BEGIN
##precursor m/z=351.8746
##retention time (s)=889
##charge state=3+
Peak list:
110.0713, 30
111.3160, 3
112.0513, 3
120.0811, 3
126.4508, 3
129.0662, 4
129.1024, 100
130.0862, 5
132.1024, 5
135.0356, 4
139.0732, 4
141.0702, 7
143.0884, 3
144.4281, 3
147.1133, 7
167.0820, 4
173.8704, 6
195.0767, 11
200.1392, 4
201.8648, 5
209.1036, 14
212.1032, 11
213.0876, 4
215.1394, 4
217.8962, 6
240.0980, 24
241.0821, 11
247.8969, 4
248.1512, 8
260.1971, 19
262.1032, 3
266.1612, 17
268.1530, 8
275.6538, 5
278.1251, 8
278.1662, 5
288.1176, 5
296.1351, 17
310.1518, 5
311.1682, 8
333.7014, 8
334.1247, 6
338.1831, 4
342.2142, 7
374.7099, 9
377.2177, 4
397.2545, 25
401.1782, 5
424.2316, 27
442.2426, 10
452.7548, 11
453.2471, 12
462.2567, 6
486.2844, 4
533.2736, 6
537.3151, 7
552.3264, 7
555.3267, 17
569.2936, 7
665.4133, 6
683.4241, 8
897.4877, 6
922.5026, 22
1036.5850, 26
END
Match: QEIKSAHKI
Estimated probability: 0.99
Modifications: none; Theoretical neutral mass: 1052.5978 Da; Intensity explained: 42%; Order taken from the database: Q1-I3, S5-A6
Interpreted peaks: immonium H = 110.07 | internal-KSAH = 424.23 | y3 = 397.25 | b2-H2O = 240.10 | b8 = 922.50 | y2 = 260.20 | y5 = 555.33 | internal-SAH = 296.14 | b8-NH3²⁺ = 453.25 | b2-NH3 = 241.08 | b8-H2O²⁺ = 452.75 | y6-NH3²⁺ = 333.70 | y6 = 683.42 | internal-SAH-H2O = 278.13 | y6²⁺ = 342.21 | y5-H2O = 537.32 | b5-NH3 = 569.29 | y6-H2O = 665.41 | y1 = 132.10 | y5²⁺ = 278.17

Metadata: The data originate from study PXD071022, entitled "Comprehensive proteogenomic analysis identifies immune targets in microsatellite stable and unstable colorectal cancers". Organism: Homo sapiens. The sample: material: primary tumor tissue (large intestine); clinical group: mucinous adenocarcinoma; extract: HLA class I peptides (W6/32 immunoprecipitation). Note that the peptides were measured with no protease digestion. Recorded on Orbitrap Ascend.